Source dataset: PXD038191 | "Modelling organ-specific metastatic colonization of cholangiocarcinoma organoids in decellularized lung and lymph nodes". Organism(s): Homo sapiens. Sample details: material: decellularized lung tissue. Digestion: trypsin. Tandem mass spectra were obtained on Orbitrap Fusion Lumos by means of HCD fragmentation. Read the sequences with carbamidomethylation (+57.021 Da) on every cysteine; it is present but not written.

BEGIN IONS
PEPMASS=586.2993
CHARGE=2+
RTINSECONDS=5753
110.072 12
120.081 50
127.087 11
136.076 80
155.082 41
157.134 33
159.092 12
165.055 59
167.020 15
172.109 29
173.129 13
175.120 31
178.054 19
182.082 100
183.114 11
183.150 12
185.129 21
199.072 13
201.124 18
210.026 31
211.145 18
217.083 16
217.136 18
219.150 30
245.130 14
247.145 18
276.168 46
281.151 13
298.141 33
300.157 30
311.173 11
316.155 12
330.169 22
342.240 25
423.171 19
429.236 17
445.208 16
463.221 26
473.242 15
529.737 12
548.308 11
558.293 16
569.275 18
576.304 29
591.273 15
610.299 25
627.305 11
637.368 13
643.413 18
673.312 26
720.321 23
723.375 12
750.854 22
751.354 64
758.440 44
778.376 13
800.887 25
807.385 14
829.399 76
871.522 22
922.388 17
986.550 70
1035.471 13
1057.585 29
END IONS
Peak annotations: 120.081 = Imm-F, 136.076 = Imm-Y, 182.082 = y1, 219.150 = a2, 247.145 = b2, 281.151 = y2, 330.169 = internal-SEI, 429.236 = internal-VSEI, 445.208 = b4-H2O, 463.221 = b4, 548.308 = a5, 558.293 = b5-H2O, 576.304 = b5
Matches:
#1 FVSEIVDTVY (prob. 0.99)
Molecular formula: C55H82N10O18
Monoisotopic mass: 1170.5809 Da
Mass error: +2.7 ppm
Matched intensity: 26%
Protein match: Collagen alpha-3(VI) chain (COL6A3, P12111)
Taxon: Homo sapiens
Measured neutral mass: 1170.584 Da
Residues the ladder does not order: F1-V2, S3-E4, V6-T8